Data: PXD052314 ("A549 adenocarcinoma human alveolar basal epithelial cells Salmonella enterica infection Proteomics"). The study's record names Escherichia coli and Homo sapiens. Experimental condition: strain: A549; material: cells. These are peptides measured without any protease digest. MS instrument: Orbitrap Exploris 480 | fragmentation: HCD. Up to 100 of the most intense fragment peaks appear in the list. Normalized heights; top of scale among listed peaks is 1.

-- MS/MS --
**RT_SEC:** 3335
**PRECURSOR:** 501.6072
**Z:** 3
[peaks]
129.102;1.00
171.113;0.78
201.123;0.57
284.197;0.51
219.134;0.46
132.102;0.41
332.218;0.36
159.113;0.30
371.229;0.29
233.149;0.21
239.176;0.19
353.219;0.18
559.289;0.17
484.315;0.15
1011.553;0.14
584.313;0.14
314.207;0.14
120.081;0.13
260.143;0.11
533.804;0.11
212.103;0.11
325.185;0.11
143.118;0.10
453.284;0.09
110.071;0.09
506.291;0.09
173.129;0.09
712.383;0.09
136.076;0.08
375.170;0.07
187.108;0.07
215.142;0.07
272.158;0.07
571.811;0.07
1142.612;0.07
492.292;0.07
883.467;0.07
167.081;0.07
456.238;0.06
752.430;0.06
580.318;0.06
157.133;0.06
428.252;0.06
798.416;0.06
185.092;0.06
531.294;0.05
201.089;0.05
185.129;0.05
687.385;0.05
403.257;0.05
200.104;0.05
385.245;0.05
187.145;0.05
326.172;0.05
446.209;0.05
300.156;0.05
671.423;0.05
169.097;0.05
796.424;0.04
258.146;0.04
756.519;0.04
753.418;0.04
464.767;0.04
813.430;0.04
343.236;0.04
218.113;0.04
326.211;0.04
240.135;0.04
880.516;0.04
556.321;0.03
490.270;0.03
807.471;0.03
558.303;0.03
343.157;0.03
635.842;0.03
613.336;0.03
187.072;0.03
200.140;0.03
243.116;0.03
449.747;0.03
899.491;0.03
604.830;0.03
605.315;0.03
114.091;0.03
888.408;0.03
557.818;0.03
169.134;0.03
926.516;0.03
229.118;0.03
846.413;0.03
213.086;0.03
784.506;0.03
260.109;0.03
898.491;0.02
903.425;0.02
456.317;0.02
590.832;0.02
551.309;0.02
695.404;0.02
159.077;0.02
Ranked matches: {"MKDAIKPNLMQTL": "99%"}
Elemental formula: C65H115N17O19S2
Calculated mass: 1501.7997 Da
Precursor neutral mass: 1501.800 Da
What each peak is: y1-H2O = 114.091; y1 = 132.102; y2-H2O = 215.142; y2 = 233.149; b2-NH3 = 243.116; b2 = 260.143; b3 = 375.170; b4 = 446.209; b8²⁺ = 449.747; b9²⁺ = 506.291; a5 = 531.294; y10-NH3²⁺ = 556.321; b5 = 559.289; b10²⁺ = 571.811; y11-H2O²⁺ = 613.336; b11²⁺ = 635.842; b6 = 687.385; y7-H2O = 798.416; b8 = 898.491; b8 M+1 = 899.491; y8-H2O = 926.516; b9 = 1011.553; b10 = 1142.612